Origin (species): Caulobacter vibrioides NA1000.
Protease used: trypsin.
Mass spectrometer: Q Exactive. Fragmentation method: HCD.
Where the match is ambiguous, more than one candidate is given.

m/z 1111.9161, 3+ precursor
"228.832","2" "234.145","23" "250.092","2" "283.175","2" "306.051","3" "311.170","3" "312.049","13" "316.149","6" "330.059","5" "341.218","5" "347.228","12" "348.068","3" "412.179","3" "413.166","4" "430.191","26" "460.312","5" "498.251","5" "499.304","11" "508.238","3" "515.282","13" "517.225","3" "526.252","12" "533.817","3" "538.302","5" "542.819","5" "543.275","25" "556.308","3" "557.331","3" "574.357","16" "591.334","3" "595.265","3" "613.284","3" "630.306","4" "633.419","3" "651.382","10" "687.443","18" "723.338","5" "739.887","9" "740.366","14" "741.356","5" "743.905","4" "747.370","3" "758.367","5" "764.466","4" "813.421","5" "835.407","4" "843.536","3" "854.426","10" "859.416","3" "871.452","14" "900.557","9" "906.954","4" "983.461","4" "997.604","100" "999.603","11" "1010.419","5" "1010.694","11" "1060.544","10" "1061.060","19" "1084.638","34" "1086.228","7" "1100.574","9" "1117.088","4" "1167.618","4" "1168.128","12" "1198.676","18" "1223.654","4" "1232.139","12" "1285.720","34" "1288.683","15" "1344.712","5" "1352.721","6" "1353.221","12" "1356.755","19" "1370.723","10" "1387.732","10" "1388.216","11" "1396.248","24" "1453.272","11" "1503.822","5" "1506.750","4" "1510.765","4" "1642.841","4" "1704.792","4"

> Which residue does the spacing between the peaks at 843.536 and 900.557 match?
The difference is 57.021, which corresponds to glycine (G), residue mass 57.021.

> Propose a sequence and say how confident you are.
SDLNLSQIETIRGGSASTFASNSPGGVINLISK
Reliability: almost certain

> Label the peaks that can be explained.
y10 (997.604), y13 (1285.720), y11 (1084.638), b4 (430.191), b5 (543.275), y28++ (1396.248), y2 (234.145), y14 (1356.755), y12 (1198.676), y6 (687.443), y5 (574.357), y26++ (1288.683), b7-H2O (740.366), b8 (871.452), a5 (515.282), y27++ M+1 (1353.221), b5-NH3 (526.252), y3 (347.228), y25++ (1232.139), y24++ M+1 (1168.128), y10++ (499.304), b12 (1370.723), y28-NH3++ (1387.732), b8-NH3 (854.426), y22++ (1060.544), y9 (900.557), y27++ (1352.721), b3 (316.149), internal LNL (341.218), b7 (758.367), y15 (1503.822), y11++ (542.819), y4 (460.312), b16-NH3++ (813.421), b9-NH3 (983.461), y24++ (1167.618), b18-H2O++ (906.954), b16 (1642.841), b4-NH3 (413.166), b6 (630.306), y23++ (1117.088), y15-NH3++ (743.905), y8 (843.536), internal PGGV (311.170), y5-NH3 (557.331), y11-H2O++ (533.817), b6-NH3 (613.284), y12-NH3++ (591.334), b4-H2O (412.179)

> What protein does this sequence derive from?
TonB-dependent receptor (CCNA_03249, A0A0H3CBW4), residues 150 to 182; the same sequence is also encoded elsewhere (other genes: 1).

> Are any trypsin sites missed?
Missed sites: 1, after R12.

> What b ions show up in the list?
b3, b4, b5, b6, b7, b8, b12 and b16.

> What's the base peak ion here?
At m/z 997.604 the ion is y10, which denotes the last 10 residues (PGGVINLISK), charge 1+.